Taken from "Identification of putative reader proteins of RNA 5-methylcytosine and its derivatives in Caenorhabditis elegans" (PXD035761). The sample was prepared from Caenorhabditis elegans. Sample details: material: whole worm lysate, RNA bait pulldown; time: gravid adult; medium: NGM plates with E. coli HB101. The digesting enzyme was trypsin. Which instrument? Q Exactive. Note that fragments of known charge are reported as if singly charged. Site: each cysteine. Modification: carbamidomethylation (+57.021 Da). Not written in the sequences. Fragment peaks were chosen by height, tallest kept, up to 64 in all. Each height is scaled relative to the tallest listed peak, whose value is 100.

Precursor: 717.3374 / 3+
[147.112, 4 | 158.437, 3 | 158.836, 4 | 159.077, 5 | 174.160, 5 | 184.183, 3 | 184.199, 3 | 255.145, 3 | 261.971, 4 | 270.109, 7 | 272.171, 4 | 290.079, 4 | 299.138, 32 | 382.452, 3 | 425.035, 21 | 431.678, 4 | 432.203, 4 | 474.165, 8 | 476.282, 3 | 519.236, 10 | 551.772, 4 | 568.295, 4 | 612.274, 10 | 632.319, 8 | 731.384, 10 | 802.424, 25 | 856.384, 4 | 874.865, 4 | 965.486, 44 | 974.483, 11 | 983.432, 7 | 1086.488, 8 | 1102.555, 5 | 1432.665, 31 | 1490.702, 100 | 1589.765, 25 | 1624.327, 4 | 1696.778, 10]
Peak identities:
1086.488	y8
612.274	y9++
1490.702	y12
1589.765	y13
159.077	b2
270.109	b3-H2O
Candidates, best first:
1) GTECIVPGLHENETYQFR (90%)
Modified residues: only the fixed ones
Molecular formula: C93H140N26O31S
Calculated mass: 2148.9899 Da
Error: +0.2 ppm
Share of listed intensity explained: 35%
Cleavages seen: 5 of 17
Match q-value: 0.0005
From protein: Twitchin (unc-22, Q23551)
Residues: 4692-4709
Precursor neutral mass: 2148.990 Da
Order not fixed by the main ion series: G1-T2, E3-I5, P7-L9, E11-R18